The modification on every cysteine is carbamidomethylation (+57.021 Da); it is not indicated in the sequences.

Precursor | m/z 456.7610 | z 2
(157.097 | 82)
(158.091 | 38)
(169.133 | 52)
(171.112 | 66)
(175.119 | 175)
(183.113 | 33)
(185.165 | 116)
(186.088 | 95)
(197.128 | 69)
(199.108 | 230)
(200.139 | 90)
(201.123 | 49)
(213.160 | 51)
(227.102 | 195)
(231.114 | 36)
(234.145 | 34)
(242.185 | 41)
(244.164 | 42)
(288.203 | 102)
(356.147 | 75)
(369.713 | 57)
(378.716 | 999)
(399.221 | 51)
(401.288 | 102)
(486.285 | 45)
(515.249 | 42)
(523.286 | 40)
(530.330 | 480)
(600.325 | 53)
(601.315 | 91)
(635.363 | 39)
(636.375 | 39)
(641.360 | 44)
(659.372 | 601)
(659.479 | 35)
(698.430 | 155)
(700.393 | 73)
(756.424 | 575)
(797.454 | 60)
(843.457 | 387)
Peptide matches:
1) GVPEEILR (99%)
Mods: none; Molecular formula: C40H69N11O13; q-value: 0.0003; From protein: GMP synthase [glutamine-hydrolyzing] (guaA, O66601); Species: Aquifex aeolicus
Peak assignments: 157.10 b2, 158.09 y1-NH3, 169.13 int. VP-CO, 175.12 y1, 197.13 int. VP, 199.11 int. PE-CO, 227.10 int. PE, 288.20 y2, 356.15 int. PEE, 369.71 y6-H2O^2, 378.72 y6^2, 401.29 y3, 530.33 y4, 641.36 y5-H2O, 659.37 y5, 756.42 y6

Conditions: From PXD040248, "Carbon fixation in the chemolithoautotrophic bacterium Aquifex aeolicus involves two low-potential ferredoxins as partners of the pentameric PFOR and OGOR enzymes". Sample source (organism): Aquifex aeolicus. Protease for the digest: trypsin. Fragment spectra were generated by HCD and measured on Q Exactive.